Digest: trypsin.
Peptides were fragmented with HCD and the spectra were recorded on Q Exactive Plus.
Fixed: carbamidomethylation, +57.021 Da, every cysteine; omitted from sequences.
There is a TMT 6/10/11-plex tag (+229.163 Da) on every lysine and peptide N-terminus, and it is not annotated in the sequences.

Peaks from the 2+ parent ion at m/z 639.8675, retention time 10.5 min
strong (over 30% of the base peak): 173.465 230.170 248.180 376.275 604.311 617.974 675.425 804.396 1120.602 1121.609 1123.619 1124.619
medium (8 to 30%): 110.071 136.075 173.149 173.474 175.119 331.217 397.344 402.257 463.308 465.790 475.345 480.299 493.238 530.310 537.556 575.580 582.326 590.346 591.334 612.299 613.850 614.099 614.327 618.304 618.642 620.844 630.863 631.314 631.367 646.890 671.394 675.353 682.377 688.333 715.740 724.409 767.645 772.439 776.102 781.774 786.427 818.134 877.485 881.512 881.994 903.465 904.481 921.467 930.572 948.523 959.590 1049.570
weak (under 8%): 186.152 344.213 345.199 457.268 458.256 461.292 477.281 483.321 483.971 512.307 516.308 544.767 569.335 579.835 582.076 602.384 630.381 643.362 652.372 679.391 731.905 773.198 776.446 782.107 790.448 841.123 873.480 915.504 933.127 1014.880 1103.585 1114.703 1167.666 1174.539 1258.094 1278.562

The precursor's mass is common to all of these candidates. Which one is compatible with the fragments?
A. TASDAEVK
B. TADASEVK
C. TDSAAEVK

Option A, TASDAEVK. The b and y ion matches total 12 for A, 9 for B and 9 for C.

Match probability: 99%
Ion assignments:
  376.275 y1+
  475.345 y2+
  675.425 y4+
  790.448 y5+
  877.485 y6+
  948.523 y7+
  331.217 b1+
  402.257 b2+
  604.311 b4+
  675.353 b5+
  804.396 b6+
  903.465 b7+
  772.439 y5-H2O+
  461.292 a3+
  630.863 p-H2O++
  230.170 tag ion
  631.367 p-H2O++ iso1